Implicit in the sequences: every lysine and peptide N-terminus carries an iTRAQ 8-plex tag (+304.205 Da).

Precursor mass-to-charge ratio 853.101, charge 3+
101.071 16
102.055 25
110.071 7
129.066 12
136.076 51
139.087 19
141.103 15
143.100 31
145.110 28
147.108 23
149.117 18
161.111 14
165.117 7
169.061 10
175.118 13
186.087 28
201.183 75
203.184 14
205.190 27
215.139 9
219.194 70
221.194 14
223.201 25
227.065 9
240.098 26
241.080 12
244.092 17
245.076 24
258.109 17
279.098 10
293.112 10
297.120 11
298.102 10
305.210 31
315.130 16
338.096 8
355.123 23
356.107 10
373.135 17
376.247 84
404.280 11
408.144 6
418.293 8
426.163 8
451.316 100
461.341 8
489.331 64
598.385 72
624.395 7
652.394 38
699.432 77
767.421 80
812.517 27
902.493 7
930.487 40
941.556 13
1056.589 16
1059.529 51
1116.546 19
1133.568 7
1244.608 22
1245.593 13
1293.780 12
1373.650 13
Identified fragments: 101.071 -> imm. Q | 102.055 -> imm. E | 136.076 -> imm. Y | 186.087 -> internal GQ | 215.139 -> internal LT | 227.065 -> internal DE-H2O | 240.098 -> internal QE-H2O | 244.092 -> internal QD | 245.076 -> internal DE | 258.109 -> internal QE | 279.098 -> internal YD | 293.112 -> internal YE | 297.120 -> internal EGQ-H2O | 305.210 -> tag ion | 315.130 -> internal EGQ | 355.123 -> internal EQD-H2O | 373.135 -> internal EQD | 376.247 -> b(1) | 451.316 -> y(1) | 461.341 -> a(2) | 489.331 -> b(2) | 598.385 -> y(2) | 624.395 -> a(3) | 652.394 -> b(3) | 699.432 -> y(3) | 767.421 -> b(4) | 812.517 -> y(4) | 902.493 -> a(5) | 930.487 -> b(5) | 941.556 -> y(5) | 1056.589 -> y(6) | 1059.529 -> b(6) | 1116.546 -> b(7) | 1244.608 -> b(8) | 1373.650 -> b(9)
Peptide: ALYDYEGQEQDELTFK
Estimated probability: 0.99
Intensity explained: 67%
Backbone bonds with an ion: 15 of 15
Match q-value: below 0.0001
Protein match: Protein kinase C and casein kinase substrate in neurons 1a (A0A3Q1F9L7)
Location: 387-402
Protein's organism: Acanthochromis polyacanthus
Neutral mass: 2556.281 Da
Order taken from the database: none

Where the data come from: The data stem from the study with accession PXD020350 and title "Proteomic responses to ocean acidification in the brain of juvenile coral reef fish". The sample originates from Acanthochromis polyacanthus. Recorded for this sample: material: whole brain; time: juvenile, 5 weeks old; extract: protein, tryptic peptides, SCX fractionated; mixed channels: control and elevated CO2 (short-term, long-term, inter-generational) for sensitive and tolerant parental phenotypes. For digestion, trypsin was used. Instrument | Q Exactive HF.